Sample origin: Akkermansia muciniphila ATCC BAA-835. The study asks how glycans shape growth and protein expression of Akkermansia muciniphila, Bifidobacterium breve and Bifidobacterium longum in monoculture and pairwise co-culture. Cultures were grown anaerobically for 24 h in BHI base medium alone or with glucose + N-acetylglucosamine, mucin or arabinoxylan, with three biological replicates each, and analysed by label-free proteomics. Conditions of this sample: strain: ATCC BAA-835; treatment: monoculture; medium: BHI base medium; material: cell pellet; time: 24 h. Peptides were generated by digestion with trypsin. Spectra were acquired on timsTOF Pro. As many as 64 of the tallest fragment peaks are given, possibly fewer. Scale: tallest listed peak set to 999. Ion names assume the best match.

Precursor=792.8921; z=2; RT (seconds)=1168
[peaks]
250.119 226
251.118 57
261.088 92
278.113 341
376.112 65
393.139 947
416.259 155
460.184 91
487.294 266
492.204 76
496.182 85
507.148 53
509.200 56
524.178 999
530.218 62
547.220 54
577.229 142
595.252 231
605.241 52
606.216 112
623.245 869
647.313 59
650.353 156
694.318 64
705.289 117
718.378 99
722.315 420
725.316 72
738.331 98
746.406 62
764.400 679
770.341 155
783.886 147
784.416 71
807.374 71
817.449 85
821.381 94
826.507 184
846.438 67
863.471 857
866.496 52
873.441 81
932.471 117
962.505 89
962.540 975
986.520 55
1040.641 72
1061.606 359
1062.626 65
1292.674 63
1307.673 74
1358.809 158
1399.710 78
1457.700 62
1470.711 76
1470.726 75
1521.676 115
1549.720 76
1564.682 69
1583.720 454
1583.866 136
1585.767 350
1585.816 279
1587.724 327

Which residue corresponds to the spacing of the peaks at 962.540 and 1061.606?
The match is valine (V): gap 99.066, residue mass 99.068.

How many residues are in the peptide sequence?
The peptide has 13 residues.

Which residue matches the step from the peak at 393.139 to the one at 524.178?
It works out to 131.039, which fits methionine (M) (residue mass 131.040).

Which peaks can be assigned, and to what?
m/z 416.259: y(3)+ +QLR
m/z 487.294: y(4)+ +A
m/z 650.353: y(5)+ +Y
m/z 764.400: y(6)+ +N
m/z 863.471: y(7)+ +V
m/z 962.540: y(8)+ +V
m/z 1061.606: y(9)+ +V
m/z 1307.673: y(11)+ +DM
m/z 1470.726: y(12)+ +Y
m/z 278.113: b(2)+ +NY
m/z 393.139: b(3)+ +D
m/z 524.178: b(4)+ +M
m/z 623.245: b(5)+ +V
m/z 722.315: b(6)+ +V
m/z 821.381: b(7)+ +V
m/z 846.438: y(7)-NH3+
m/z 261.088: b(2)-NH3+
m/z 376.112: b(3)-NH3+
m/z 507.148: b(4)-NH3+
m/z 605.241: b(5)-H2O+
m/z 606.216: b(5)-NH3+
m/z 705.289: b(6)-NH3+
m/z 250.119: a(2)+
m/z 496.182: a(4)+
m/z 595.252: a(5)+
m/z 694.318: a(6)+
m/z 783.886: p-H2O++
m/z 509.200: int YDMV

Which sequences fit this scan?
NYDMVVVNYAQLR (prob. 0.99)

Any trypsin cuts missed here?
The peptide contains none.

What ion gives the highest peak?
The ion at m/z 524.178 is b(4)+, corresponding to the first 4 residues (NYDM), charge 1+.

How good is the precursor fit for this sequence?
The mass error is -4.4 ppm, as the calculated m/z is 792.8956.